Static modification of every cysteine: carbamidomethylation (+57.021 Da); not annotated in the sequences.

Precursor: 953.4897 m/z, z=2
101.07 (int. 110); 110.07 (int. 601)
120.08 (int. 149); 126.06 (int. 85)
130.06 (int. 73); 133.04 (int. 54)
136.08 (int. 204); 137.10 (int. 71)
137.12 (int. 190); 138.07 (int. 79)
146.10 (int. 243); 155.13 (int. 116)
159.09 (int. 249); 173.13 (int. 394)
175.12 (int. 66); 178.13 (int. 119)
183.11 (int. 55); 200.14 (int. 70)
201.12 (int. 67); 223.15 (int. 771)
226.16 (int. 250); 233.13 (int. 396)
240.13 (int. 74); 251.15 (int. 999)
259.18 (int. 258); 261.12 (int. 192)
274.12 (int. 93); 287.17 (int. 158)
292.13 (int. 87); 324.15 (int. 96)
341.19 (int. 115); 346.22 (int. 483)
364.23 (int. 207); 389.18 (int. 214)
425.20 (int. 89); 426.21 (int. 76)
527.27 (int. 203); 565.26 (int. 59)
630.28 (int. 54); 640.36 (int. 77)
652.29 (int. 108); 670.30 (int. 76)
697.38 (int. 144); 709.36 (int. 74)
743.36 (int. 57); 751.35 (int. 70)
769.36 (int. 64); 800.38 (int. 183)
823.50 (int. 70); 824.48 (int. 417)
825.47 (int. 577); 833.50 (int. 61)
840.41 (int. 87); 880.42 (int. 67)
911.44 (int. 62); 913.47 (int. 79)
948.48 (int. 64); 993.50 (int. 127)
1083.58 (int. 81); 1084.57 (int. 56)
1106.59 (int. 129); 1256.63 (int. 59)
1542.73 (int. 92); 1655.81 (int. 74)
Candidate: HLISGAEDGLICIWDAK[Label:13C(6)15N(2)] (fairly confident, 90%)
Mods: a heavy SILAC label on K17; Precursor mass error: +5.4 ppm; Explained intensity: 53%; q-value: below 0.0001; Protein match: p21-activated protein kinase-interacting protein 1 (PAK1IP1, Q9NWT1); Position in protein: 95-111; Taxon: Homo sapiens; Precursor neutral mass: 1904.965 Da; Stretches of unproven order: H1-L2, S4-D8
Fragment matches:
immonium H 110.07
immonium C(cam) 133.04
y1-18 137.12
y1 155.13
immonium W 159.09
int(IS-28) 173.13
int(IS-18) 183.11
int(IS) 201.12
a2 223.15
y2 226.16
b2 251.15
int(IC) 274.12
y3 341.19
b3-18 346.22
b3 364.23
y4 527.27
y5 640.36
y6 800.38
b9 880.42
y7 913.47
b10 993.50
y9 1083.58
b11 1106.59
y14 1542.73
y15 1655.81

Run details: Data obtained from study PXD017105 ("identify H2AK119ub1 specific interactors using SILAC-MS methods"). The biological material was derived from Homo sapiens. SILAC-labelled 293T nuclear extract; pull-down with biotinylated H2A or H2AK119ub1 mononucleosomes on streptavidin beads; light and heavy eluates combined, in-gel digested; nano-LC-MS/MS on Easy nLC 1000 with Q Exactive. The sample: strain: HEK293T; material: nuclear extract pull-down; extract: mononucleosome pull-down, in-gel digest; bait: H2AK119ub1 mononucleosome and unmodified H2A mononucleosome mixed. Digestion enzyme: trypsin. Acquisition: HCD on Q Exactive.